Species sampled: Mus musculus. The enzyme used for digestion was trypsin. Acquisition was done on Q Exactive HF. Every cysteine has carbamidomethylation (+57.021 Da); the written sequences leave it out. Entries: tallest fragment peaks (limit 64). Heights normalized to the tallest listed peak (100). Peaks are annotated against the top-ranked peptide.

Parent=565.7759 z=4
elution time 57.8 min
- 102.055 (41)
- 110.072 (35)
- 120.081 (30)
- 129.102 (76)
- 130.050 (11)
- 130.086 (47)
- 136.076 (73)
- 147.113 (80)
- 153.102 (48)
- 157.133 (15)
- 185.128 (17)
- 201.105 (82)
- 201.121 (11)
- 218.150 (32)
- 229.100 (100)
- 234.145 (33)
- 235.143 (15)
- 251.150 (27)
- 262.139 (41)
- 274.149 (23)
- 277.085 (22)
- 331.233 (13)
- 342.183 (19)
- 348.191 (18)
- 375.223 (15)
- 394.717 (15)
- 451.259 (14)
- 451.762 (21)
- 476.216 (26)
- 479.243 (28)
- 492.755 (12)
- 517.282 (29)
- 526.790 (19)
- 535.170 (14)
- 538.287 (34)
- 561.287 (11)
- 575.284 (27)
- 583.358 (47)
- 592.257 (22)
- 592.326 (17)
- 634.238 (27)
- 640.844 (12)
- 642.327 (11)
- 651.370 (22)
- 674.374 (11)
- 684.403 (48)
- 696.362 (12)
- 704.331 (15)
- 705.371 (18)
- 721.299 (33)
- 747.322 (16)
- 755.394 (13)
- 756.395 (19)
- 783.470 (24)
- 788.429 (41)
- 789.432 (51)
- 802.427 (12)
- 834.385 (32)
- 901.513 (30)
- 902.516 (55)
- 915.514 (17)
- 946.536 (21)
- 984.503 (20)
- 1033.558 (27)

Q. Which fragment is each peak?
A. 147.113 [y1], 218.150 [y2], 331.233 [y3], 561.287 [y5], 674.374 [y6], 802.427 [y7], 915.514 [y8], 526.790 [y9^2], 640.844 [y11^2], 705.371 [y12^2], 476.216 [b4], 575.284 [b5], 704.331 [b6], 129.102 [y1-H2O], 130.086 [y1-NH3], 201.121 [y2-NH3], 696.362 [y12-H2O^2], 102.055 [imm E], 110.072 [imm H]

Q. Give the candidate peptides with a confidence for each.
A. KAM[Oxidation]EVEM[Oxidation]EDLHLQIDDIAK
Match confidence: firm
Likely co-fragmented peptide: LAYVTPTIPR [z=2] - 185.128 [b2], 348.191 [b3], 583.358 [y5], 684.403 [y6], 783.470 [y7], 946.536 [y8]